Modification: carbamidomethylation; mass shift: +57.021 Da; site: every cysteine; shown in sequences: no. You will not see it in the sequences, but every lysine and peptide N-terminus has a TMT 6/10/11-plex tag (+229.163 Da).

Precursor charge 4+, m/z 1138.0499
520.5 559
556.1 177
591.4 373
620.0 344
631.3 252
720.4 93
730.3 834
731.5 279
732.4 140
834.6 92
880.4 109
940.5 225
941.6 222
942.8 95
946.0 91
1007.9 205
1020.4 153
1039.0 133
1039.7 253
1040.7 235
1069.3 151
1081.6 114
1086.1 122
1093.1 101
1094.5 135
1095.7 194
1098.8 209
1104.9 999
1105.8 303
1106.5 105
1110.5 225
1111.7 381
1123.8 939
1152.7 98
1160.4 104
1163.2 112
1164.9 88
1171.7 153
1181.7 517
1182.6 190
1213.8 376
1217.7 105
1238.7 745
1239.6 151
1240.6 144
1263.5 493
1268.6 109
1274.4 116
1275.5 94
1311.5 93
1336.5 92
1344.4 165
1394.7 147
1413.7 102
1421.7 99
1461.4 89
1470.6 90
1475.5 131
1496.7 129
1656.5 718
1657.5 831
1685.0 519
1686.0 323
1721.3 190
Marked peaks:
m/z 520.5: b8^2
m/z 591.4: b10^2
m/z 620.0: y6 or b11^2
m/z 631.3: b4
m/z 730.3: b5
m/z 731.5: b5 iso1
m/z 834.6: y8
m/z 880.4: y23^3
m/z 940.5: b7
m/z 1020.4: y10
m/z 1039.7: b8
m/z 1104.9: y29^3
m/z 1110.5: b9
m/z 1123.8: y30^3
m/z 1163.2: y20^2
m/z 1181.7: b10
m/z 1182.6: b10 iso1
m/z 1213.8: y21^2
m/z 1238.7: b11
m/z 1239.6: b11 iso1
m/z 1263.5: y22^2
m/z 1470.6: y26^2
m/z 1656.5: y29^2
m/z 1685.0: y30^2
Sequence: EGTNVPLVAAGPCDDEGIVTSTGAKEEDEEGEDVVTSTGR
Confidence in the match: 0.90
Competing matches: none found
Modifications: only the fixed ones
Molecular formula: C182[13C]8H308N48[15N]2O76S
Calculated mass: 4548.1703 Da
Share of listed intensity explained: 59%
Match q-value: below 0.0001
From protein: Biorientation of chromosomes in cell division protein 1-like 1 (BOD1L1, Q8NFC6)
Protein positions: 1837-1876
Species: Homo sapiens
Measured neutral mass: 4548.170 Da

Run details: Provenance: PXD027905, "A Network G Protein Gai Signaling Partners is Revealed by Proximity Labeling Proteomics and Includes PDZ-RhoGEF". The origin of the sample is Homo sapiens. The study used BioID2 proximity labeling in intact cells to find proteins that selectively interact with the GTP-bound (active) form of Gαi1. Biotinylated proteins from cells expressing BioID2-tagged Gαi1 constructs, including a constitutively active mutant, were compared by TMT 10-plex quantitative proteomics. All conditions are multiplexed in one pooled, fractionated sample. The sample was digested using trypsin. These are CID spectra acquired on Orbitrap Fusion. The fragment scans are low resolution (about ±0.5 m/z).